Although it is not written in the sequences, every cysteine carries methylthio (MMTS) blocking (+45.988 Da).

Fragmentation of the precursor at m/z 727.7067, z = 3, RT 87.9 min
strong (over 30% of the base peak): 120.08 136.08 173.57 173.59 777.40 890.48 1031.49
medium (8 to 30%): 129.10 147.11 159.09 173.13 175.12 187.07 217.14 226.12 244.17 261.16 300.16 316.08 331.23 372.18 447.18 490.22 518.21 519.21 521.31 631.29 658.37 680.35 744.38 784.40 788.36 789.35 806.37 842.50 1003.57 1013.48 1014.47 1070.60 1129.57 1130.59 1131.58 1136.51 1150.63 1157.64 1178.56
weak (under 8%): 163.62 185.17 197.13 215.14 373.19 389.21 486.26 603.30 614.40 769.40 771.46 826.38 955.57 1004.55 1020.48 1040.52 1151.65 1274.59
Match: LGYAGNTEPQFIIPSCIAIK (prob. 90%)
Theoretical neutral mass: 2180.1010 Da | Precursor error: -1.2 ppm | Matched intensity: 56% | Bond coverage: 8 of 19 | From protein: Actin-related protein 3 (Actr3, Q99JY9) | Taxon: Mus musculus | Precursor neutral mass: 2180.098 Da | Stretches of unproven order: L1-E8, P9-Q10, S15-I17, A18-I19
Annotation: [(120.08, "imm(F)"), (129.10, "y1-H2O"), (136.08, "imm(Y)"), (147.11, "y1"), (226.12, "int PQ"), (261.16, "int FI"), (331.23, "y3"), (373.19, "int PQF"), (389.21, "y7^2"), (447.18, "int IPSC"), (518.21, "int PSCIA"), (631.29, "int PSCIAI"), (680.35, "y6"), (744.38, "y13-NH3^2"), (777.40, "y7"), (788.36, "b8-H2O"), (789.35, "b8-NH3"), (806.37, "b8"), (890.48, "y8"), (1003.57, "y9"), (1013.48, "b10-H2O"), (1014.47, "b10-NH3"), (1031.49, "b10"), (1150.63, "y10"), (1178.56, "b11"), (1274.59, "b12-NH3")]

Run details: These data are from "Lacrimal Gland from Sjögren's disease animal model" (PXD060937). Source species: Mus musculus. The sample: material: lacrimal gland; strain: NOR/LtJ (NOD-derived); health: Sjögren's disease model (dry eye); time: 38 weeks of age; extract: urea lysate, S-Trap tryptic digest. The sample was digested using trypsin. Spectra from Orbitrap Fusion ETD, fragmentation method HCD.